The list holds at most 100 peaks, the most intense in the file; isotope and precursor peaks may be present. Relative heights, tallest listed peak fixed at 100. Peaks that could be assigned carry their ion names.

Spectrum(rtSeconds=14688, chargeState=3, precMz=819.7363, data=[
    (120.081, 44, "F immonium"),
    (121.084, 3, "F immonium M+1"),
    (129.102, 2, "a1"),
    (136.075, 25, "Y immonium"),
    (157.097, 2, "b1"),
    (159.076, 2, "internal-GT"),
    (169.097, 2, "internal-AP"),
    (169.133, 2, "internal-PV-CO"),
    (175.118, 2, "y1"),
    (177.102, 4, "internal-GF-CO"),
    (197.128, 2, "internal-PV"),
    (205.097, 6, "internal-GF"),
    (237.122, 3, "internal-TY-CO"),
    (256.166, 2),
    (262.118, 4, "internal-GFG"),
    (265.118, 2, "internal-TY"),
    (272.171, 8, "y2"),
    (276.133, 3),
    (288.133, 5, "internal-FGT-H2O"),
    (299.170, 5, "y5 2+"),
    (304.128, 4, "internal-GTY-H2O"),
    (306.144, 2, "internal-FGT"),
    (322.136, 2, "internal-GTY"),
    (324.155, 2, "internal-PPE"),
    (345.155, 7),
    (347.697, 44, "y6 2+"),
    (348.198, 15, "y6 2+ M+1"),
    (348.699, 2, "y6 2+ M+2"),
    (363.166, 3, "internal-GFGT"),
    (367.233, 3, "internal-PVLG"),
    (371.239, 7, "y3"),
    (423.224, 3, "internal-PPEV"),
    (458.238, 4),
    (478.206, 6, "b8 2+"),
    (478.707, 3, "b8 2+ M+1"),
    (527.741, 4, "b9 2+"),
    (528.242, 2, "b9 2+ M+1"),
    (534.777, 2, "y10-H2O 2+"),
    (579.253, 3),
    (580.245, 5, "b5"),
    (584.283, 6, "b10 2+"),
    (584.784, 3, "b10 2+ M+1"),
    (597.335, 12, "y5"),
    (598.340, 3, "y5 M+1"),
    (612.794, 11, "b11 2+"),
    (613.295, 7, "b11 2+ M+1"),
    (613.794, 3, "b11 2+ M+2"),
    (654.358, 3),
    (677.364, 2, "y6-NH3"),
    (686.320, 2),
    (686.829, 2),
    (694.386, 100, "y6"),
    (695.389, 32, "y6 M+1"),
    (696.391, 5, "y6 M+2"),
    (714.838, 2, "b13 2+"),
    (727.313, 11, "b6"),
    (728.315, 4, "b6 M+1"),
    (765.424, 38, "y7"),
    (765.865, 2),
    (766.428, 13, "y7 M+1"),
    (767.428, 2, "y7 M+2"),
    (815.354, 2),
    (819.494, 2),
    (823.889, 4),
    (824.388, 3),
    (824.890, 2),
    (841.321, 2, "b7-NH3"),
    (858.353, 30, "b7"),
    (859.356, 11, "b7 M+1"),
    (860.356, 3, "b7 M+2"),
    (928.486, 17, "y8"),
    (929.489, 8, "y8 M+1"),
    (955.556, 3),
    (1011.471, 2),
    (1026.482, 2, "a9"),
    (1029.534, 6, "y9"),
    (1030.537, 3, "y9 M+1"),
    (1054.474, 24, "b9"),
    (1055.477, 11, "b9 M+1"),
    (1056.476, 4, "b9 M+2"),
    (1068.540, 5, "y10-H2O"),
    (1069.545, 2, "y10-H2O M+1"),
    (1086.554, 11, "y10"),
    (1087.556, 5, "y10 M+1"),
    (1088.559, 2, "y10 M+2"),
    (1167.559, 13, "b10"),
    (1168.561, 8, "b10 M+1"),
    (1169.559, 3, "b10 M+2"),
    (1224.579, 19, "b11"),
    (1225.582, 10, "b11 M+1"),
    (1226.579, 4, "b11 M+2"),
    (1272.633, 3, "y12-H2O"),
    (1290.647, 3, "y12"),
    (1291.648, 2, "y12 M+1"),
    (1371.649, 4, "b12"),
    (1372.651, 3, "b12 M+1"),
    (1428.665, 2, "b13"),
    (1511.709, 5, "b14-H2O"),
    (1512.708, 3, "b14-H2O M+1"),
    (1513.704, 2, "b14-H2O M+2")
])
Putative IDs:
#1 [Carbamyl]-LNDGHFMPVLGFGTYAPPEVPR	confident
Calculated mass: 2456.1947 Da
Precursor error: -3.1 ppm
Cleavages seen: 17 of 21
Stretches of unproven order: N2-H5, P18-E19

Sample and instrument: Taxonomy: Homo sapiens. Recorded for this sample: material: cell line; strain: 59M. The protein sample was treated with trypsin for digestion. Acquired with HCD fragmentation.